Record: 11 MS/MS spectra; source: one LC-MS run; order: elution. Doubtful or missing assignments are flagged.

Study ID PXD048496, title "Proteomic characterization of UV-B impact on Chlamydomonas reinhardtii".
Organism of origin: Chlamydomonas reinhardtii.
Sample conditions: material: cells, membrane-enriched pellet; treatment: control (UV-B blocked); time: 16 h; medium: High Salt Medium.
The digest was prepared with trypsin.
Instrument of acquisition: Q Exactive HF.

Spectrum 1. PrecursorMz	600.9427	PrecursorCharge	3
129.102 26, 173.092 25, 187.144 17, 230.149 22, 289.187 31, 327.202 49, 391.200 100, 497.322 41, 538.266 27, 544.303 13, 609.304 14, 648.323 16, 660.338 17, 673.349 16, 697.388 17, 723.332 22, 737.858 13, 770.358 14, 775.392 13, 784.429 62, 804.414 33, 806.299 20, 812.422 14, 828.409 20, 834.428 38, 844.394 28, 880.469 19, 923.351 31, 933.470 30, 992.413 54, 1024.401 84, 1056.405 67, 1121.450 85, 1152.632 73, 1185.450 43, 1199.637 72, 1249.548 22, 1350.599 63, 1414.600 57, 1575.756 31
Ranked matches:
- TATITKEGC(+57.02)DDAFPM(+15.99)K	fairly high
Marked peaks:
129.10 → y1-H2O
173.09 → b2
230.15 → y2-CH4SO
327.20 → y3-CH4SO
391.20 → y3
538.27 → y4
609.30 → y5
784.43 → b8-H2O
992.41 → y9-CH4SO
1056.41 → y9
1121.45 → y10-CH4SO
1185.45 → y10
1249.55 → y11-CH4SO
1350.60 → y12-CH4SO
1414.60 → y12

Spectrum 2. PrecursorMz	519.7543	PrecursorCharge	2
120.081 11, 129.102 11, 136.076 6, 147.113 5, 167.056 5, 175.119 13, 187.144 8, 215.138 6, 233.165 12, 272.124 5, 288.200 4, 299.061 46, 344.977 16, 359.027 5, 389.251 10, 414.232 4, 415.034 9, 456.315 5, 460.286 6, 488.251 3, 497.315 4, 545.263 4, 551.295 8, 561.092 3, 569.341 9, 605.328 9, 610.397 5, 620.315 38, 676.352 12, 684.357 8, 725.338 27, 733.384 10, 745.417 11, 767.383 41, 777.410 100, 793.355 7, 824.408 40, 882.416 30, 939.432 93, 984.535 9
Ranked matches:
- VGDFC(+57.02)ATIR	high
Marked peaks:
120.08 → immonium F
129.10 → a2
175.12 → y1
272.12 → b3
288.20 → y2
389.25 → y3
460.29 → y4
620.32 → y5
767.38 → y6
882.42 → y7
939.43 → y8

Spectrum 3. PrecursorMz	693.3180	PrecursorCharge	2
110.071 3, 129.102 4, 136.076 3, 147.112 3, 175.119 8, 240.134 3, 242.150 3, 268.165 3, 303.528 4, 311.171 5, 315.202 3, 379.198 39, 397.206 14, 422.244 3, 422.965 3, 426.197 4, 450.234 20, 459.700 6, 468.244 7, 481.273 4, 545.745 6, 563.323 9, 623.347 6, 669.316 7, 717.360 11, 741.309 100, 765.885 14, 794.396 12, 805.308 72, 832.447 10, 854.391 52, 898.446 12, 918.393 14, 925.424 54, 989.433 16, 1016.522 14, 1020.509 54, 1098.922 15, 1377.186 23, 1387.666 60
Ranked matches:
- (-17.03)-QALTALGC(+57.02)M(+15.99)EHR	fairly high
Marked peaks:
110.07 → immonium H
175.12 → y1
242.15 → int. ALG
268.17 → a3
379.20 → b4-H2O
397.21 → b4
450.23 → b5-H2O
459.70 → y7++
468.24 → b5
545.75 → y9++
563.32 → b6-H2O
741.31 → y6-CH4SO
805.31 → y6
854.39 → y7-CH4SO
918.39 → y7
989.43 → y8

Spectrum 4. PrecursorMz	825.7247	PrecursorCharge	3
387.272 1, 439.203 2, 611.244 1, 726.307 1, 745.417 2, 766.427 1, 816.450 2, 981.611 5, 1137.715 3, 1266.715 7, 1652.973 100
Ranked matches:
- AGPGGDSSPPPM(+15.99)PNFSFASQAAAVAK	low
Marked peaks:
611.24 → b8-H2O
726.31 → b9
745.42 → y8
816.45 → y9

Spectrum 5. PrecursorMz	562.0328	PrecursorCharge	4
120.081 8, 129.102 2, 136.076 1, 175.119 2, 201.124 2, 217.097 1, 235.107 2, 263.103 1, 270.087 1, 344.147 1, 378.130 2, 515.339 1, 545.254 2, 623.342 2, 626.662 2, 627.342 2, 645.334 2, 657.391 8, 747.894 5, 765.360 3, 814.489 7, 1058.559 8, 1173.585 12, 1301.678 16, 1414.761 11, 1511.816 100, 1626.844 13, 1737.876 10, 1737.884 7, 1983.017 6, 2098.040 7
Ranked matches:
- FDDLQDPLKDEDVAEALRR	high
Marked peaks:
120.08 → immonium F
175.12 → y1
235.11 → a2
263.10 → b2
344.15 → int. DDL
378.13 → b3
515.34 → y4
747.89 → y13-NH3++
814.49 → y7
1058.56 → y9
1173.59 → y10
1301.68 → y11
1414.76 → y12
1511.82 → y13
1626.84 → y14
1737.88 → y15-NH3
1983.02 → y17
2098.04 → y18

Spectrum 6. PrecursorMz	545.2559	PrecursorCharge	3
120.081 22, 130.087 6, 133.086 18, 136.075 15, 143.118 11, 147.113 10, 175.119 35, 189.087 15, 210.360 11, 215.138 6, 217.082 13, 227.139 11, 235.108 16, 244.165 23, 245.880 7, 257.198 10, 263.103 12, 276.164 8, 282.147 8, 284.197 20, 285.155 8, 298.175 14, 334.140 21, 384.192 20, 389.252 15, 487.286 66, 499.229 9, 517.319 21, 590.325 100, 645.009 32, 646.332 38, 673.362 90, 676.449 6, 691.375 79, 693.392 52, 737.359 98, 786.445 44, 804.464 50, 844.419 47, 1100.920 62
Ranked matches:
- SEDFAYAIM(+15.99)SNLTR	fairly high
Marked peaks:
120.08 → immonium F
136.08 → immonium Y
175.12 → y1
189.09 → a2
217.08 → b2
276.16 → y2
334.14 → int. DFA
389.25 → y3
590.33 → y5
673.36 → y6-CH4SO
737.36 → y6
786.45 → y7-CH4SO
Probably mixed in: VALIGFPSVGK [z=2] - y1 147.11, b3 284.20, y5 487.29, y7 691.38, y8 804.46

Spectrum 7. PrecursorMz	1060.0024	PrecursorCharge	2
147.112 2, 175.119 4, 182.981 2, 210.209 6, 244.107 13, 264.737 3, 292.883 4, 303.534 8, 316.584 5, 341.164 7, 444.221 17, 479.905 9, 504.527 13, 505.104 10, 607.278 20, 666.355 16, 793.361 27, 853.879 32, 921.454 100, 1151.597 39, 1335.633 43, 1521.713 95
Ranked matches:
- GWLGGQGGAADLDKWYGPDR	fairly high
Marked peaks:
175.12 → y1
244.11 → b2
444.22 → y4
607.28 → y5
793.36 → y6
921.45 → y7
1335.63 → y11

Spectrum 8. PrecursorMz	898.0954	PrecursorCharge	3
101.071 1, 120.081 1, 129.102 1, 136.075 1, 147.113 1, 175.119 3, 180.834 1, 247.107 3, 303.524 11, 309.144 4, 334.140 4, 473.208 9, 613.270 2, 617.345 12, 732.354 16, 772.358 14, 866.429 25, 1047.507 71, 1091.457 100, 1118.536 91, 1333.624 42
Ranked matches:
- RVEEM(+15.99)TEAELEQLASEVDADKQR	fairly high
Marked peaks:
101.07 → immonium Q
120.08 → b2-NH3++
175.12 → y1
473.21 → b8-NH3++
617.35 → y5
732.35 → y6
1047.51 → y9
1091.46 → b9
1118.54 → y10

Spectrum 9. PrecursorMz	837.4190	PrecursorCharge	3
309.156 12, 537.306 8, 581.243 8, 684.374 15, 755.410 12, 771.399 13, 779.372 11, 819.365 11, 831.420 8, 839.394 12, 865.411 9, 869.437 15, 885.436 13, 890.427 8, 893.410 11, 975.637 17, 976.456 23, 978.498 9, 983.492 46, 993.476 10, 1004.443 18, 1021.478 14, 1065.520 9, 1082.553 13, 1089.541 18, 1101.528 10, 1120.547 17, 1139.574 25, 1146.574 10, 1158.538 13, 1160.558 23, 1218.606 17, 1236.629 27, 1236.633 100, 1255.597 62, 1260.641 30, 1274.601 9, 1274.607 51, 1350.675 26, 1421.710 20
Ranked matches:
- GPVQNLDDHLANPGVNNAFAFATK	high
Marked peaks:
537.31 → y5
684.37 → y6
755.41 → y7
831.42 → precursor-H2O+++
839.39 → b8
869.44 → y8
885.44 → y17-NH3++
976.46 → b9
983.49 → y9
1065.52 → y10-NH3
1082.55 → y10
1089.54 → b10
1120.55 → y21-NH3++
1139.57 → y11
1160.56 → b11
1218.61 → y12-H2O
1236.63 → y12
1274.61 → b12
1350.68 → y13
1421.71 → y14

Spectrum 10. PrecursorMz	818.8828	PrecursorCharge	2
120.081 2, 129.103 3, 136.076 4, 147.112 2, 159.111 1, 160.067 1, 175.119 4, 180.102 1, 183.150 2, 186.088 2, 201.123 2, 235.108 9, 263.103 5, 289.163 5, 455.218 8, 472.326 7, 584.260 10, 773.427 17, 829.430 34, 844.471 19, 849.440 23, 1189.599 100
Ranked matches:
- DFGQSEEAWDLLAR	fairly high
Marked peaks:
120.08 → immonium F
175.12 → y1
186.09 → int. GQ
235.11 → a2
263.10 → b2
472.33 → y4
773.43 → y6
844.47 → y7
1189.60 → y10

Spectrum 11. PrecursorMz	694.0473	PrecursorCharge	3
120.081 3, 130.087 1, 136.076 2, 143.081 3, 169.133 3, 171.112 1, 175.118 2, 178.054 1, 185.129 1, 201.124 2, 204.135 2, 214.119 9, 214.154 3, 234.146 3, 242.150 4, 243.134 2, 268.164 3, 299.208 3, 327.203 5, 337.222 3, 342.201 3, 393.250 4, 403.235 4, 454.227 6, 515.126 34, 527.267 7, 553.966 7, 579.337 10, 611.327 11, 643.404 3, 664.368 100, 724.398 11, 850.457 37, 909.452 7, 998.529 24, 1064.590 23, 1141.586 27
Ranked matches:
- AAAIVEYGLQTISVPLGYSK	fairly high
Marked peaks:
130.09 → y1-NH3
136.08 → immonium Y
143.08 → b2
171.11 → int. GL
185.13 → int. AI
201.12 → int. IS
214.12 → b3
214.15 → int. LQ-CO
234.15 → y2
242.15 → int. LQ
268.16 → int. PLG
299.21 → a4
327.20 → b4
342.20 → int. IVE
454.23 → y4
664.37 → y6
850.46 → y8
998.53 → b10-H2O
1064.59 → y10